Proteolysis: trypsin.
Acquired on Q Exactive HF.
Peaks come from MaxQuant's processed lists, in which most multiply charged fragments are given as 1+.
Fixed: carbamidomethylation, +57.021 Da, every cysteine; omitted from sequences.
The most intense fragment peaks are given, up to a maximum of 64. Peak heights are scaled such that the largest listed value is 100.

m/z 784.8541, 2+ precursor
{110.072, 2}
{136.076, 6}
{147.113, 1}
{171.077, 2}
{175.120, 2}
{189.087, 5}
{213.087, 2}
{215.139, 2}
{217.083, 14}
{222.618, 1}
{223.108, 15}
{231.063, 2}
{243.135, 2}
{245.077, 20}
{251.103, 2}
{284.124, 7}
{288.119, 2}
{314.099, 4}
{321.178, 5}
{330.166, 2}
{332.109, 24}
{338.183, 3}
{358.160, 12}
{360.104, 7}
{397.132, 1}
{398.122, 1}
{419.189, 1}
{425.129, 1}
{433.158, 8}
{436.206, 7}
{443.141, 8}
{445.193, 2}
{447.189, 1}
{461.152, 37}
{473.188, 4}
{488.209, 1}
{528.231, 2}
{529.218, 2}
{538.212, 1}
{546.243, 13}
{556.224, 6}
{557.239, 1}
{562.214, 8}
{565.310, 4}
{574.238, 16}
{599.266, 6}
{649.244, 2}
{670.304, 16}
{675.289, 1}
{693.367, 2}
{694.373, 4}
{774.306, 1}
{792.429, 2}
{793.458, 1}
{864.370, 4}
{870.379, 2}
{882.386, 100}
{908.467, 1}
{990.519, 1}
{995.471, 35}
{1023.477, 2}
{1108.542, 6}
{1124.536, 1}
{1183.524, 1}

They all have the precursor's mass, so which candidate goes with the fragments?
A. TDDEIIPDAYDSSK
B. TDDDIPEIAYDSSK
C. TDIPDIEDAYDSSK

Choice A, TDDEIIPDAYDSSK. Compare the matched b and y ions: 12 for A, 7 for B and 7 for C.

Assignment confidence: 99%
Peak annotations:
m/z 882.386: y_8
m/z 461.152: b_4
m/z 995.471: y_9
m/z 332.109: b_3
m/z 245.077: internal DE
m/z 574.238: b_5
m/z 670.304: y_6
m/z 217.083: b_2
m/z 546.243: a_5
m/z 358.160: internal DEI
m/z 433.158: a_4
m/z 562.214: internal PDAYD
m/z 443.141: b_4-18
m/z 360.104: internal DDE
m/z 284.124: internal PDA
m/z 436.206: y_4
m/z 1108.542: y_10
m/z 136.076: imm. Y
m/z 599.266: y_5
m/z 556.224: b_5-18
m/z 321.178: y_3
m/z 189.087: a_2
m/z 864.370: y_8-18
m/z 473.188: internal DDEI
m/z 314.099: b_3-18
m/z 215.139: internal EI-28
m/z 213.087: internal PD
m/z 243.135: internal EI
m/z 231.063: internal DD
m/z 649.244: internal PDAYDS
m/z 447.189: internal PDAY
m/z 147.113: y_1